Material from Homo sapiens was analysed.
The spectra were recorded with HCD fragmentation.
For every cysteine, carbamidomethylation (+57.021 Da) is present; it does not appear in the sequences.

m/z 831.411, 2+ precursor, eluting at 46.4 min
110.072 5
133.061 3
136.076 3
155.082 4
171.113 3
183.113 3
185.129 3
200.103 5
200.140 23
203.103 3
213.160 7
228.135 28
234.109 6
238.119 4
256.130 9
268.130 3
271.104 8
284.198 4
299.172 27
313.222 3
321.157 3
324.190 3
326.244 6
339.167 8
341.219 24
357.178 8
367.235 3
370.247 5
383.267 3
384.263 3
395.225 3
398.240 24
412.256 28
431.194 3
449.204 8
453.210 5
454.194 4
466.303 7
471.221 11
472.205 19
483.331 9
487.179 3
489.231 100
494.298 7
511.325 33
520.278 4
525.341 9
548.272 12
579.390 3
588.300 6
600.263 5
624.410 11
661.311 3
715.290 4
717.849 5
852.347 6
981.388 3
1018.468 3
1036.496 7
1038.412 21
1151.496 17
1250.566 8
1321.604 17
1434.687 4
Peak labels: b5 at 511.325, b4 at 412.256, b2 at 228.135, b3 at 341.219, a2 at 200.140, y9 at 1038.412, y10 at 1151.496, y12 at 1321.604, b6 at 624.410, a5 at 483.331, y11 at 1250.566, y2 at 271.104, int(VL) at 213.160, b5-17 at 494.298, y7 at 852.347, y5 at 600.263, H immonium at 110.072, y13(2+) at 717.849, int(HDLS) at 453.210, y13 at 1434.687, int(IAV) at 284.198, y6 at 715.290, y12(2+) at 661.311, int(AV) at 171.113, a4 at 384.263, y4 at 487.179, b4-17 at 395.225, b3-17 at 324.190, int(IA) at 185.129, a3 at 313.222, y8 at 981.388
What it could be:
  NLIAVLGEHDLSEHD, 99%
Chemical formula: C71H112N20O26 | Matched intensity: 49% | Backbone bonds with an ion: 11 of 14 | Species: Homo sapiens | Precursor neutral mass: 1660.807 Da | Residues whose order the peaks leave open: N1-L2, S12-E13, H14-D15